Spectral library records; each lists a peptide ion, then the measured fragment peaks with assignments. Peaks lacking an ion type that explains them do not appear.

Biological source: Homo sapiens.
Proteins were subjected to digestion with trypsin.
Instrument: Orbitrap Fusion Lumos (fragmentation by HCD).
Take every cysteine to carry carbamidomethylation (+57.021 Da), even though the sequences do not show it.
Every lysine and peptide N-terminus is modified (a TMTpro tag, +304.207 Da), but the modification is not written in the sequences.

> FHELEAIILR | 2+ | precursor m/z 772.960
110.071 8 Imm-H
175.119 44 y1
271.176 9 y2-NH3
288.203 9 y2
305.214 15 cleaved tag
401.287 11 y3
424.289 18 a1
452.284 41 b1
480.760 44 b5^2+
507.273 5 b6-H2O^2+
514.371 6 y4
516.278 100 b6^2+
561.347 9 a2
572.820 18 b7^2+
585.408 45 y5
589.342 14 b2
629.362 6 b8^2+
690.390 6 a3
714.451 11 y6
718.385 24 b3
763.955 9 precursor-H2O^2+
827.535 39 y7
831.469 9 b4
956.577 26 y8
960.511 22 b5
1031.546 27 b6
1093.635 71 y9
1144.630 22 b7
1257.716 13 b8
Reliability: very high, 99%

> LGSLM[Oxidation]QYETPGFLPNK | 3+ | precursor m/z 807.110
120.081 8 Imm-F
136.076 11 Imm-Y
302.150 22 int PGF
305.214 10 cleaved tag
331.712 10 y3^2+
394.161 5 int YET
415.234 6 int PGFL
418.298 15 b1
451.320 42 y1
538.825 8 y7^2+
562.353 11 b3
565.363 15 y2
657.425 5 b4-H2O
662.416 100 y3
675.435 29 b4
775.499 17 y4
822.470 21 b5
886.529 5 b6-CH4SO
950.529 17 b6
1076.641 20 y7
1113.592 6 b7
1178.634 7 b8-CH4SO
1242.634 9 b8
1279.684 5 b9-CH4SO
1343.681 14 b9
Reliability: very high, 99%

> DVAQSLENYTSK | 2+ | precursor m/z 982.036
420.241 100 b1
451.320 68 y1
519.310 71 b2
538.352 73 y2
590.347 71 b3
639.399 68 y3
718.405 83 b4
805.437 64 b5
916.505 78 y5
973.029 47 precursor-H2O^2+
1045.548 51 y6
1047.563 76 b7
1161.604 49 b8
1245.663 50 y8
1324.669 46 b9
Reliability: very high, 99%

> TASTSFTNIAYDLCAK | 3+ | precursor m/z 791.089
120.081 70 Imm-F
136.075 22 Imm-Y
305.214 27 cleaved tag
350.134 10 int AYD
406.261 12 b1
451.320 100 y1
477.299 14 b2
522.357 70 y2
564.331 16 b3
647.368 14 b4-H2O
665.378 31 b4
682.388 87 y3
734.399 41 b5-H2O
752.411 57 b5
795.472 26 y4
899.479 27 b6
910.499 32 y5
982.518 16 b7-H2O
1000.524 22 b7
1073.562 30 y6
1114.569 57 b8
1144.598 23 y7
Reliability: very high, 99%